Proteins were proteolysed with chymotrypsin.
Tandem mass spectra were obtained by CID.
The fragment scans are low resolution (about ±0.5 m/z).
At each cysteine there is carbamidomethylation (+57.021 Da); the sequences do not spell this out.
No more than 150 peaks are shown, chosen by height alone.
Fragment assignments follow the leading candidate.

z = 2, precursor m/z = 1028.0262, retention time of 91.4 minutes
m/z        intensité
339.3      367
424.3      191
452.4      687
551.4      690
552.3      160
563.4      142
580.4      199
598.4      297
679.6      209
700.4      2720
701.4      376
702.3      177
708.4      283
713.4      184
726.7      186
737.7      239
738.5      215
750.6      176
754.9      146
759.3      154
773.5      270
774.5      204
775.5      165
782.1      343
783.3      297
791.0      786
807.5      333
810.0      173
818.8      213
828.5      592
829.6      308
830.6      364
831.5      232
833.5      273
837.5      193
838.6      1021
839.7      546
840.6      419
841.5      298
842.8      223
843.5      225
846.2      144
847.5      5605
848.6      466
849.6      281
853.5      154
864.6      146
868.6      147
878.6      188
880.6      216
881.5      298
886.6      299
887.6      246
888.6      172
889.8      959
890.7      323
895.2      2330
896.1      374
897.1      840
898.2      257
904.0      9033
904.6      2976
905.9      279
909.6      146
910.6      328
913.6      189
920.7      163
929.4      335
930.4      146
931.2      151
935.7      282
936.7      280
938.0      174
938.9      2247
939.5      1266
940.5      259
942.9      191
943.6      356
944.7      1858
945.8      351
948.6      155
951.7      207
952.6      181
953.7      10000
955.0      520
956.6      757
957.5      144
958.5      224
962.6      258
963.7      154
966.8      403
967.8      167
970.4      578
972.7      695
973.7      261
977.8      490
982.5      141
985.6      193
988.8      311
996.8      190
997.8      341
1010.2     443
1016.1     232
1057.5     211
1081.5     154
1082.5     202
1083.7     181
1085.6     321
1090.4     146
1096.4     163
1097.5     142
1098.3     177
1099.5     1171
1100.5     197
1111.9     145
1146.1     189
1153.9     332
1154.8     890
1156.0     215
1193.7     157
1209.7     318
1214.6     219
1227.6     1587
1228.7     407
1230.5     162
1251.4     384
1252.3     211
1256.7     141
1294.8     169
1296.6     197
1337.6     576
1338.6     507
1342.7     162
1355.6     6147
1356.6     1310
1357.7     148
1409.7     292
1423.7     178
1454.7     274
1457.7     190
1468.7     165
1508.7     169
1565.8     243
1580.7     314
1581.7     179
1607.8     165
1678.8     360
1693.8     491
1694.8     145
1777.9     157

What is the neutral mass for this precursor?
The value is 2054.038 Da, the product of (m/z − 1.00728) and 2.

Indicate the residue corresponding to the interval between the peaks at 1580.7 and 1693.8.
With a residue mass of 113.1, leucine or isoleucine (L/I) matches the gap of 113.1.

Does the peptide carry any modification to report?
No, none.

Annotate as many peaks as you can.
b5-17 452.4 | b6 598.4 | y6 700.4 | y6 isotope 701.4 | y7 828.5 | b15-18^2+ 838.6 | b15^2+ 847.5 | b16-18^2+ 895.2 | b16^2+ 904.0 | y8-17 939.5 | y8-17 isotope 940.5 | b17-18^2+ 944.7 | b17^2+ 953.7 | y8 956.6 | y8 isotope 957.5 | b9 970.4 | b10-17 1082.5 | y9 1085.6 | b10 1099.5 | b10 isotope 1100.5 | b11-18 1209.7 | y10 1214.6 | b11 1227.6 | b11 isotope 1228.7 | b12-18 1337.6 | b12 1355.6 | b12 isotope 1356.6 | b14 1580.7 | b14 isotope 1581.7 | b15 1693.8 | b15 isotope 1694.8

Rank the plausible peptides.
1. GLQVAEDQEEKQPQLIVM - very strong